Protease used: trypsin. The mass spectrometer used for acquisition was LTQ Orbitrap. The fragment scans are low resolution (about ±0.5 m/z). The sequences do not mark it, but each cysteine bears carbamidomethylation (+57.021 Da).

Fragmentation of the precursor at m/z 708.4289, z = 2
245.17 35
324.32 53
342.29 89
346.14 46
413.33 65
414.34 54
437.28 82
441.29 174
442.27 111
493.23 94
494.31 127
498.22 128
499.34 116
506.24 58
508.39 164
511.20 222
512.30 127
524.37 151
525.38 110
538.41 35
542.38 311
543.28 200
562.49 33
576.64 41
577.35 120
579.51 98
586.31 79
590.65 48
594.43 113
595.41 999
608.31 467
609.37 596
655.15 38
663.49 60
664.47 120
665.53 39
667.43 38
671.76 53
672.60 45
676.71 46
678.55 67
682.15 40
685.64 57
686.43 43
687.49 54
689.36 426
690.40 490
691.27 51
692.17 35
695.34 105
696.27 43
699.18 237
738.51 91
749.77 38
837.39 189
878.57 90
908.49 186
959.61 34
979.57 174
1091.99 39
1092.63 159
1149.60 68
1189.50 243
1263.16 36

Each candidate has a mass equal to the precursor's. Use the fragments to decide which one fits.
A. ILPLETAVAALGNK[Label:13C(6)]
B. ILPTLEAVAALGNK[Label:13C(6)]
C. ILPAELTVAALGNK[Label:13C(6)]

Answer: B
b and y ion matches: 15 for A, 17 for B and 15 for C.

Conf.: secure
Explained peaks: y4 = 437.28 | y5 = 508.39 | b5 = 538.41 | y6 = 579.51 | y12-H2O²⁺ = 586.31 | y12²⁺ = 595.41 | b6 = 667.43 | b7 = 738.51 | b8 = 837.39 | y9 = 878.57 | b9 = 908.49 | b10 = 979.57 | y11 or b11 = 1092.63 | b12 = 1149.60